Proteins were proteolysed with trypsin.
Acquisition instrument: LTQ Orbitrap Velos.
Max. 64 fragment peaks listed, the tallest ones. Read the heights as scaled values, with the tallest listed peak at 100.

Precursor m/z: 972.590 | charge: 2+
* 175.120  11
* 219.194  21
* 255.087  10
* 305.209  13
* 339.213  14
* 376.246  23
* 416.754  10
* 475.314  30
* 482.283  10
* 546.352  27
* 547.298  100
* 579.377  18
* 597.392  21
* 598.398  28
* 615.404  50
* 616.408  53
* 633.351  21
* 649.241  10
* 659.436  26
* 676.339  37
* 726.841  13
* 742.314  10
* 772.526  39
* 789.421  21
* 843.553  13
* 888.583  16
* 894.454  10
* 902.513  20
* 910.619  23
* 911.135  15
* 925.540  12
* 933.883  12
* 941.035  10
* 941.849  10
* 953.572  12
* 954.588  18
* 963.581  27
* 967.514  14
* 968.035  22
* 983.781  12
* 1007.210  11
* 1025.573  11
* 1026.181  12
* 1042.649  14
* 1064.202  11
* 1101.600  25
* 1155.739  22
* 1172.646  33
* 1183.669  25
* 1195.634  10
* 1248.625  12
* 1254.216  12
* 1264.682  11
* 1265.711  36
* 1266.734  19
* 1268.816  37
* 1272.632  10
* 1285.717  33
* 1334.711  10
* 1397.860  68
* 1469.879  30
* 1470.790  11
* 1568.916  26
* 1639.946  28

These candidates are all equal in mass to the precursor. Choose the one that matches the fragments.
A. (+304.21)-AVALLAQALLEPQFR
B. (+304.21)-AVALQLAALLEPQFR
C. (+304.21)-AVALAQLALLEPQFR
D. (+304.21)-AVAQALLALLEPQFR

It is A, (+304.21)-AVALLAQALLEPQFR. Matched b and y ions: 19 for A, 15 for B, 15 for C and 13 for D.

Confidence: 0.90
Identified fragments:
- y1, 175.12
- cleaved tag, 305.21
- b1, 376.25
- b2, 475.31
- b3, 546.35
- y4, 547.30
- b4, 659.44
- y5, 676.34
- b5, 772.53
- y6, 789.42
- b6, 843.55
- y7, 902.51
- b7-NH3, 954.59
- parent-H2O++, 963.58
- b8, 1042.65
- y9, 1101.60
- b9, 1155.74
- y10, 1172.65
- b10, 1268.82
- y11, 1285.72
- b11, 1397.86
- y14, 1568.92